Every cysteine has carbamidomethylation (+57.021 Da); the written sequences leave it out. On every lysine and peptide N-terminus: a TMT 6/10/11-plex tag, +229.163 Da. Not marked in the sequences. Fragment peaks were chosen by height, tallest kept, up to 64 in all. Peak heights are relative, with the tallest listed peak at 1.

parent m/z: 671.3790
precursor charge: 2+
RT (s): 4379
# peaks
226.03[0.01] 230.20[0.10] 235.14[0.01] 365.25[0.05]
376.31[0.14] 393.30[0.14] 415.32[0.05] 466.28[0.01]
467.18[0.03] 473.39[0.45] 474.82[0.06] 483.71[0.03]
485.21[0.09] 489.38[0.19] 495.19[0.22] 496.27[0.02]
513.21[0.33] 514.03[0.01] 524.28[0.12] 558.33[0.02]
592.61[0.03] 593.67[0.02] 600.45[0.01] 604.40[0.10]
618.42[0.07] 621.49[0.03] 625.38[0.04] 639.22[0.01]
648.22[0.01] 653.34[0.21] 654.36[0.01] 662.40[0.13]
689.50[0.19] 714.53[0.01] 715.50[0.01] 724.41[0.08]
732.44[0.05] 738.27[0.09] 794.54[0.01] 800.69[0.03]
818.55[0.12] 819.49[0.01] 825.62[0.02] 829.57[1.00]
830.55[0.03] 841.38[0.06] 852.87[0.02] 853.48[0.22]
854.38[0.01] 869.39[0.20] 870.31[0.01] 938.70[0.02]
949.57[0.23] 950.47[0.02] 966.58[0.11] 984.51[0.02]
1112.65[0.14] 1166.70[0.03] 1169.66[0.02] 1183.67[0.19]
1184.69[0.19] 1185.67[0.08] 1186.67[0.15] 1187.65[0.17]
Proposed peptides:
- YMEAELK (confidence 99%)
Formula: C55[13C]8H102N10[15N]2O17S
Theoretical neutral mass: 1340.7416 Da
Precursor mass error: +1.4 ppm
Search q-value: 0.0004
Organism: Homo sapiens
Precursor neutral mass: 1340.743 Da
Order not shown by the fragments: none
Annotated peaks:
y(1): 376.31
y(2): 489.38
y(3): 618.42
y(4): 689.50
y(5): 818.55
y(6): 949.57
b(1): 393.30
b(2): 524.28
b(3): 653.34
b(4): 724.41
b(5): 853.48
b(6): 966.58
a(1): 365.25
a(3): 625.38
p-H2O++: 662.40
b(3) iso1: 654.36
y(5) iso1: 819.49
b(5) iso1: 854.38
y(6) iso1: 950.47

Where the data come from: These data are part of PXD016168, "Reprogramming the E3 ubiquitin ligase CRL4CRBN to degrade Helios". organism=Homo sapiens. Experimental condition: run type: fraction series; strain: Jurkat; material: cells; health: T-cell acute lymphoblastic leukemia cell line; time: 4 hours; tmt channels: vehicle (DMSO) x3, ALV1 1 µM, ALV2 1 µM; fraction: 23. The enzyme used for digestion was trypsin. Measured on Orbitrap Fusion Lumos (CID). Low-resolution MS/MS; allow 0.5 m/z on fragment masses.